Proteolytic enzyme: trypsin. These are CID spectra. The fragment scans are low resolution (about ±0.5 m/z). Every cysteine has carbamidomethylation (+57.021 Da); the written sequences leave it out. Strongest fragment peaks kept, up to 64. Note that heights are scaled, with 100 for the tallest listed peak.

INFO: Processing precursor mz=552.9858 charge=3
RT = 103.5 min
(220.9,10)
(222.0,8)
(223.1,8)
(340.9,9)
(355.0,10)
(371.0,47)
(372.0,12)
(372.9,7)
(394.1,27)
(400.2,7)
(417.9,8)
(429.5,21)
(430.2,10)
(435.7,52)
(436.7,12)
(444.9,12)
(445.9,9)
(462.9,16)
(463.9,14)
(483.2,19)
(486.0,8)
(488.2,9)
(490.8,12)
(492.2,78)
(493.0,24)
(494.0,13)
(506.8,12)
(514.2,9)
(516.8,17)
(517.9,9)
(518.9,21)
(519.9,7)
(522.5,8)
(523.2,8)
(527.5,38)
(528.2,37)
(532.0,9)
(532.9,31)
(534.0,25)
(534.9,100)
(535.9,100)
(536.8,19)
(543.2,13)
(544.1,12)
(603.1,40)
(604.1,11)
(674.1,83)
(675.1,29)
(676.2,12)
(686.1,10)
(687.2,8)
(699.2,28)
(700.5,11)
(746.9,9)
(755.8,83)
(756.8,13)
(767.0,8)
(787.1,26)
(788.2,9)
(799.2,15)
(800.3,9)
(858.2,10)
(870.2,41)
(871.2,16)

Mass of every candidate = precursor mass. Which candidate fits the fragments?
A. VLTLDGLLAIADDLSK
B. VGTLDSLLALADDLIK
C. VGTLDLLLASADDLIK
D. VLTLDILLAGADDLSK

It's B: VGTLDSLLALADDLIK. Matched b and y ions: 0 for A, 15 for B, 7 for C and 1 for D.

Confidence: secure
Peak assignments: [(371.0, "b4"), (372.0, "b4 isotope"), (394.1, "y7^2+"), (400.2, "b8^2+"), (429.5, "y8^2+"), (435.7, "b9^2+"), (483.2, "b10-H2O^2+"), (486.0, "b5"), (488.2, "y4"), (492.2, "b10^2+"), (527.5, "b11^2+"), (603.1, "y5"), (604.1, "y5 isotope"), (674.1, "y6"), (675.1, "y6 isotope"), (686.1, "b7"), (699.2, "b14^2+"), (755.8, "b15^2+"), (787.1, "y7"), (788.2, "y7 isotope"), (799.2, "b8"), (800.3, "b8 isotope"), (858.2, "y8"), (870.2, "b9"), (871.2, "b9 isotope")]